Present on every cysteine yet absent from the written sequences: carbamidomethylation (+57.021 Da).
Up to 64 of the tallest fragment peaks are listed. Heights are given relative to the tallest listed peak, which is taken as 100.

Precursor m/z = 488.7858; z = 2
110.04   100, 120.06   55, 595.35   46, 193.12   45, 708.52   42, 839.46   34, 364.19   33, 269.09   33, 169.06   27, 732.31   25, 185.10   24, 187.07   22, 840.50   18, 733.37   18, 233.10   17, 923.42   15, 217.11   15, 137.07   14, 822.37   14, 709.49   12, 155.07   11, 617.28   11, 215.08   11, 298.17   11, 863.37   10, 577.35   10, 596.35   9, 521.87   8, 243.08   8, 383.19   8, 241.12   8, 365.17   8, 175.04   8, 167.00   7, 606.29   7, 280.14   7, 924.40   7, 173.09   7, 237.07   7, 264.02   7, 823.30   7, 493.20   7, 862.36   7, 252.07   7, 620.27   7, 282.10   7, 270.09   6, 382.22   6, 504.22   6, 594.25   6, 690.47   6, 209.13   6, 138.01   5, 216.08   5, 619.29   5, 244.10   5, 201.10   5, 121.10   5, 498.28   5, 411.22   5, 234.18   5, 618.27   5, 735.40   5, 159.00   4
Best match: HMLPTVLR(+10)
Estimated probability: 0.99
Calculated monoisotopic mass: 975.5563 Da
Mass error: +0.7 ppm
Share of listed intensity explained: 36%
Protein match: Serine/threonine-protein phosphatase 2A 65 kDa regulatory subunit A alpha isoform (PPP2R1A, P30153)
Peaks accounted for:
110.04   100 <unassigned>, 120.06   55 <unassigned>, 595.35   46 <y5>, 193.12   45 <unassigned>, 708.52   42 <y6>, 839.46   34 <y7>, 364.19   33 <b3-H2O>, 269.09   33 <b2>, 169.06   27 <unassigned>, 732.31   25 <unassigned>, 185.10   24 <y1>, 187.07   22 <unassigned>, 840.50   18 <y7 M+1>, 733.37   18 <unassigned>, 233.10   17 <unassigned>, 923.42   15 <unassigned>, 217.11   15 <unassigned>, 137.07   14 <unassigned>, 822.37   14 <y7-NH3>, 709.49   12 <y6 M+1>, 155.07   11 <unassigned>, 617.28   11 <unassigned>, 215.08   11 <unassigned>, 298.17   11 <y2>, 863.37   10 <unassigned>, 577.35   10 <y5-H2O>, 596.35   9 <y5 M+1>, 521.87   8 <unassigned>, 243.08   8 <unassigned>, 383.19   8 <unassigned>, 241.12   8 <a2>, 365.17   8 <unassigned>, 175.04   8 <unassigned>, 167.00   7 <y1-H2O>, 606.29   7 <unassigned>, 280.14   7 <y2-H2O>, 924.40   7 <unassigned>, 173.09   7 <unassigned>, 237.07   7 <unassigned>, 264.02   7 <unassigned>, 823.30   7 <y7-NH3 M+1>, 493.20   7 <unassigned>, 862.36   7 <unassigned>, 252.07   7 <unassigned>, 620.27   7 <unassigned>, 282.10   7 <unassigned>, 270.09   6 <unassigned>, 382.22   6 <b3>, 504.22   6 <unassigned>, 594.25   6 <unassigned>, 690.47   6 <y6-H2O>, 209.13   6 <unassigned>, 138.01   5 <unassigned>, 216.08   5 <unassigned>, 619.29   5 <unassigned>, 244.10   5 <unassigned>, 201.10   5 <unassigned>, 121.10   5 <unassigned>, 498.28   5 <y4>, 411.22   5 <unassigned>, 234.18   5 <unassigned>, 618.27   5 <unassigned>, 735.40   5 <unassigned>, 159.00   4 <unassigned>

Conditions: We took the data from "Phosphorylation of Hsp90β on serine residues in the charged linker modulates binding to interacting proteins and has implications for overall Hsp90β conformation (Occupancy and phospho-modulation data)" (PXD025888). Species: Homo sapiens. The instrument used was Orbitrap Fusion. Low-resolution MS/MS; allow 0.5 m/z on fragment masses.